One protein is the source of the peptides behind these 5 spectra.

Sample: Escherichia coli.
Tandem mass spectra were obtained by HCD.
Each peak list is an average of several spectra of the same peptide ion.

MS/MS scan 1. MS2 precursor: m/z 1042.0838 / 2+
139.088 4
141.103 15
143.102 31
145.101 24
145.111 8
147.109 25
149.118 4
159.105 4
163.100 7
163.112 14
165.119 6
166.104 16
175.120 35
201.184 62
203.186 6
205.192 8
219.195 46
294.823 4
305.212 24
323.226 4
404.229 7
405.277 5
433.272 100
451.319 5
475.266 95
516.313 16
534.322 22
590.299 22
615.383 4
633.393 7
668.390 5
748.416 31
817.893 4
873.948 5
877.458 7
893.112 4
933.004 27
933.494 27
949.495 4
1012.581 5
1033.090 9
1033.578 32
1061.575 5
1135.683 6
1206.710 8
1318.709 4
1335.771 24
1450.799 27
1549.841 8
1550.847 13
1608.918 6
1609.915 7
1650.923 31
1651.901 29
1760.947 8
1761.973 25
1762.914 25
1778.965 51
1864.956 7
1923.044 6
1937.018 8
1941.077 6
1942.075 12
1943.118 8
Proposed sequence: [+304.2054]-QTVDEALK[+304.2054]DAQTR (prob. 0.99)
Peak annotations:
b1: 433.272
y4: 475.266
y1: 175.120
parent-NH3²⁺: 1033.578
b4: 748.416
y12: 1650.923
y12 M+1: 1651.901
y10: 1450.799
intact tag: 305.212
y9: 1335.771
y5: 590.299
b2: 534.322
b2-H2O: 516.313
y11 M+1: 1550.847
parent-H2O²⁺: 1033.090
y11: 1549.841
y8: 1206.710
y3: 404.229
b3: 633.393
b5: 877.458
b9 M+1: 1609.915
y7: 1135.683
b9: 1608.918
a1: 405.277
b7: 1061.575
y9²⁺: 668.390
y9-NH3: 1318.709
b3-H2O: 615.383

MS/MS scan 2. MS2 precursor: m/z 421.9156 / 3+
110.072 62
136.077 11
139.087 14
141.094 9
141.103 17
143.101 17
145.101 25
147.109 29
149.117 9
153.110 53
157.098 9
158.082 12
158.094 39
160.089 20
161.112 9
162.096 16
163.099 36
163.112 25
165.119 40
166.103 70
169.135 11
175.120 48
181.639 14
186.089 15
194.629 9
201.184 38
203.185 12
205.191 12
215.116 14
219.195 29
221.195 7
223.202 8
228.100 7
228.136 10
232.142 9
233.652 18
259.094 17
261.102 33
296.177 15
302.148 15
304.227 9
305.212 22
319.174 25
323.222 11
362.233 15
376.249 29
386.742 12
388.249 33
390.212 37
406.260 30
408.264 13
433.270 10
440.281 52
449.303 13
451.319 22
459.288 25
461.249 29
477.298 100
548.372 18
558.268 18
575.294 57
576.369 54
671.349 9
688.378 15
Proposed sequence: [+304.2054]-TAVINAASGR (prob. 0.99)
Peak annotations:
b2: 477.298
y6: 575.294
b3: 576.369
y1: 175.120
y1-NH3: 158.094
y4: 390.212
b1: 406.260
y5: 461.249
y3: 319.174
b2-H2O: 459.288
intact tag: 305.212
y3²⁺: 160.089
y6-NH3: 558.268
a3: 548.372
y3-NH3: 302.148
y7: 688.378
y2-NH3: 215.116
a2: 449.303
y2: 232.142
y7-NH3: 671.349

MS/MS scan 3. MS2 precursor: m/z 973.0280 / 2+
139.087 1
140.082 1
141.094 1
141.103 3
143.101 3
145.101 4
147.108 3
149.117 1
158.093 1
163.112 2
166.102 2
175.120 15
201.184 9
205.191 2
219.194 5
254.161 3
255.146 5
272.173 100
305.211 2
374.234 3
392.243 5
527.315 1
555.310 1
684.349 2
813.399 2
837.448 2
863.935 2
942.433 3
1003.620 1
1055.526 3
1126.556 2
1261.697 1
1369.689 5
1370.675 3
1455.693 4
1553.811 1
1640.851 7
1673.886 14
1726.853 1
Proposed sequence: [+304.2054]-SYEEELAK[+304.2054]DPR (prob. 0.99)
Peak annotations:
y2: 272.173
y1: 175.120
b9: 1673.886
y2-NH3: 255.146
b1: 392.243
b5: 942.433
y2-H2O: 254.161
b6: 1055.526
intact tag: 305.211
b3: 684.349
b9²⁺: 837.448
b4: 813.399
b7: 1126.556
y1-NH3: 158.093
y8: 1261.697
y10: 1553.811
b2: 555.310
a2: 527.315
y6: 1003.620

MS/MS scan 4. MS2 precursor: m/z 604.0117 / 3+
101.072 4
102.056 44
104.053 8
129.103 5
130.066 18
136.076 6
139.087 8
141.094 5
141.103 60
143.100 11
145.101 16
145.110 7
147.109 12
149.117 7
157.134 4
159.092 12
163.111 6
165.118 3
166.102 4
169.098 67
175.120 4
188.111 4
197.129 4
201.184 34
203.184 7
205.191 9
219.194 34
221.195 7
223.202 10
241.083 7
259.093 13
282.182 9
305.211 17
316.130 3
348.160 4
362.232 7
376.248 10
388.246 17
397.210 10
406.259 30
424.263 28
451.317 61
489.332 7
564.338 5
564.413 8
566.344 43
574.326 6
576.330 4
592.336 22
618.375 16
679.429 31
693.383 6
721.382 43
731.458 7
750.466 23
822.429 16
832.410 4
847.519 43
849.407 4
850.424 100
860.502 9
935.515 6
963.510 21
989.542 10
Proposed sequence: [+304.2054]-TWEEIPALDK[+304.2054] (prob. 0.99)
Peak annotations:
b4: 850.424
internal PA: 169.098
y1: 451.317
internal PA-CO: 141.103
immonium E: 102.056
y5: 847.519
y2: 566.344
b3: 721.382
y3: 679.429
b1: 406.259
y5²⁺: 424.263
y4: 750.466
b2: 592.336
b5: 963.510
intact tag: 305.211
a4: 822.429
internal EE: 259.093
immonium W: 159.092
internal PALD: 397.210
internal IPA: 282.182
internal EE-H2O: 241.083
b2-H2O: 574.326
a3: 693.383
a5: 935.515
b4-H2O: 832.410
internal WE: 316.130

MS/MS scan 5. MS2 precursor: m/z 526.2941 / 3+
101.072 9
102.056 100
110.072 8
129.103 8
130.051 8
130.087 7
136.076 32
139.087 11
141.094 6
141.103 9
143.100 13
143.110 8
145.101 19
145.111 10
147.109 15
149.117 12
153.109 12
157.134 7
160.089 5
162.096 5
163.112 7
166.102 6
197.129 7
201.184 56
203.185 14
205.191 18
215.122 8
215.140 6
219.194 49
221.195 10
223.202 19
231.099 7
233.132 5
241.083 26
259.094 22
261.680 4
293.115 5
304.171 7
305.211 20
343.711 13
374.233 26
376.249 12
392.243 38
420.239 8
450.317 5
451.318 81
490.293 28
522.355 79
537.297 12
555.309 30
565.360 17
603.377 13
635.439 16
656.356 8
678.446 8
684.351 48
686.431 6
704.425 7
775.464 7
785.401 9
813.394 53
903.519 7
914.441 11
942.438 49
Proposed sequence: [+304.2054]-SYEEELAK[+304.2054] (prob. 0.99)
Peak annotations:
immonium E: 102.056
y1: 451.318
y2: 522.355
b4: 813.394
b5: 942.438
b3: 684.351
b1: 392.243
immonium Y: 136.076
b2: 555.309
y4-NH3²⁺: 374.233
intact tag: 305.211
y3: 635.439
b2-H2O: 537.297
a5: 914.441
a4: 785.401
a3: 656.356
y2²⁺: 261.680

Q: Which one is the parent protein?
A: Maltose/maltodextrin-binding periplasmic protein (malE, P0AEX9).

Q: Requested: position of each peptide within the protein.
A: TWEEIPALDK (154-163), SYEEELAK (332-339), SYEEELAKDPR (332-342), TAVINAASGR (371-380), QTVDEALKDAQTR (381-393).

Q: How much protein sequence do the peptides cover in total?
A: The coverage comes to 44 of 396 residues, or 11%.